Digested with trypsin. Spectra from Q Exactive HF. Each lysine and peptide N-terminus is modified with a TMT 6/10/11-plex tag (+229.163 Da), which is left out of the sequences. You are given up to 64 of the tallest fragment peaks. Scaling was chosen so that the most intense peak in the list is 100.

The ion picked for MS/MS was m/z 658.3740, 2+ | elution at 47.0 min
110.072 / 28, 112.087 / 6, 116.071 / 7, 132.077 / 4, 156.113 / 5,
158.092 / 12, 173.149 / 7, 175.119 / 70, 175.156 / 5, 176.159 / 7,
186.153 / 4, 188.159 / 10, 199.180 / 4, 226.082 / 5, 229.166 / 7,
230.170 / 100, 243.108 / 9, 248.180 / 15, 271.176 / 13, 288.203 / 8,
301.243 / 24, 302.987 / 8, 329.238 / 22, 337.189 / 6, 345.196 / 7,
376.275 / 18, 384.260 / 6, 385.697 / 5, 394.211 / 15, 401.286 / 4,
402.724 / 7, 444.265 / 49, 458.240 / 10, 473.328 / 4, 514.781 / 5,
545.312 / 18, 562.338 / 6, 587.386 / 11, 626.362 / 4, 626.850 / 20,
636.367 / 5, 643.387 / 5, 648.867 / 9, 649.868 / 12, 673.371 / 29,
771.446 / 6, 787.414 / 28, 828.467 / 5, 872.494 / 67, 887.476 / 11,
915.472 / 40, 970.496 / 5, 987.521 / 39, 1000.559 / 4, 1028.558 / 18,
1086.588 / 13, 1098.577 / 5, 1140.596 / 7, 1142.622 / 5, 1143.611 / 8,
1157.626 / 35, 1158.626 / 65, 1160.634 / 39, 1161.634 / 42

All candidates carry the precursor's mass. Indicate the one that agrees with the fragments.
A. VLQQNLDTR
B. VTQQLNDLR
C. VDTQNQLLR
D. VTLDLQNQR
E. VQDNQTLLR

Choice C (VDTQNQLLR).

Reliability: near certain
Identified fragments:
  112.087 imm(R-NH3)
  158.092 y1-NH3
  175.119 y1
  230.170 tag ion
  243.108 QN internal
  271.176 y2-NH3
  288.203 y2
  301.243 a1
  329.238 b1
  384.260 y3-NH3
  401.286 y3
  444.265 b2
  545.312 b3
  626.362 y5-NH3
  643.387 y5
  649.868 prec-NH3++
  673.371 b4
  771.446 y6
  787.414 b5
  872.494 y7
  887.476 a6
  915.472 b6
  970.496 y8-NH3
  987.521 y8
  1000.559 a7
  1028.558 b7